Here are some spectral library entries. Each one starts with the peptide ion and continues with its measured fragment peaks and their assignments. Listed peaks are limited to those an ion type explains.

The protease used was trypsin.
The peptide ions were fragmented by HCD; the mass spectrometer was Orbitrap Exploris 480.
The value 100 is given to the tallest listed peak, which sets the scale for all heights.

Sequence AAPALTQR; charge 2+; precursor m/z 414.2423
101.072 2 immonium Q
115.087 18 a2
141.103 19 AP-CO internal
143.082 8 b2
158.094 2 y1-NH3
169.098 25 AP internal
175.120 11 y1
240.136 2 b3
282.184 4 PAL internal
303.179 3 y2
334.197 2 y6-H2O^2+
343.205 100 y6^2+
378.725 2 y7^2+
387.201 2 y3-NH3
404.227 18 y3
517.312 48 y4
570.343 2 y5-H2O
588.349 61 y5
668.378 2 y6-NH3
685.402 37 y6
Match confidence: very high, 99%